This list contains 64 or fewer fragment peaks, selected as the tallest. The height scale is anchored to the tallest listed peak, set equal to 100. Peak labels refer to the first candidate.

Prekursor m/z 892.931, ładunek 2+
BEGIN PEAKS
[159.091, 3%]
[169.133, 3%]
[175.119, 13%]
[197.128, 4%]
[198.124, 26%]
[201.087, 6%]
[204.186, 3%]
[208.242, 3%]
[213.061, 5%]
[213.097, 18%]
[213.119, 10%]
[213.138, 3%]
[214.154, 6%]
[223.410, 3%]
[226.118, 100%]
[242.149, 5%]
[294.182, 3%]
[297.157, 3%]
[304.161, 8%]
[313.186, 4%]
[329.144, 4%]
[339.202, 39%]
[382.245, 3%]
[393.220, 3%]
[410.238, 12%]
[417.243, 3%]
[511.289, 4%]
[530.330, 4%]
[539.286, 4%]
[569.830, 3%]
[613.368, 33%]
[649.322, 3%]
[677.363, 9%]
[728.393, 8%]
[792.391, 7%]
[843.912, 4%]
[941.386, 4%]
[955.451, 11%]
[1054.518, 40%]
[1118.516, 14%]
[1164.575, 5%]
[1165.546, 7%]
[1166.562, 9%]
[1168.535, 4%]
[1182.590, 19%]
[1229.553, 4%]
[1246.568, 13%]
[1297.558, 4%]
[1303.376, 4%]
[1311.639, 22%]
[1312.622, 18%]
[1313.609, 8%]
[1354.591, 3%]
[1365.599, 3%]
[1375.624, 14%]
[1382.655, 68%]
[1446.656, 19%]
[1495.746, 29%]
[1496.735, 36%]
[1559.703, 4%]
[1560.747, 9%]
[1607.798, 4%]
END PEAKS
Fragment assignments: y1 175.12, a2 198.12, AE internal 201.09, QL-CO internal 214.15, b2 226.12, QL internal 242.15, y2 304.16, QLA internal 313.19, AEQ internal 329.14, b3 339.20, a4 382.25, b4 410.24, y3 417.24, a5 511.29, y4 530.33, b5 539.29, y5-CH4SO 613.37, y5 677.36, y6-CH4SO 728.39, y6 792.39, y7 955.45, y8-CH4SO 1054.52, y8 1118.52, y9-NH3 1229.55, y9 1246.57, y10 1375.62, y11-CH4SO 1382.66, y11 1446.66, y12-CH4SO 1495.75
Sequences that fit: {"PQLAEQYYDM(+15.99)LIER": "confident, 99%"}
Calculated mass: 1783.8451 Da | Share of listed intensity explained: 68% | Backbone bonds with an ion: 12 of 13 | From protein: Nipped-B-like protein (NIPBL, Q6KC79) | Location: 1843-1856 | Organism: Homo sapiens | Precursor neutral mass: 1783.847 Da | Stretches of unproven order: P1-Q2

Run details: The biological source of the sample is Homo sapiens. Dox induction 24 h, 50 µM biotin 1 h; RIPA lysis, streptavidin Sepharose pull-down, on-bead trypsin digest; nanoLC on Aurora C18 column, Q Exactive HF, DDA top-12. Experimental condition: material: cells; extract: streptavidin pull-down of biotinylated proteins. The peptides result from digestion with trypsin. Mass spectrometer: Q Exactive HF. Fragment peaks have been charge-reduced to 1+ wherever their charge could be determined.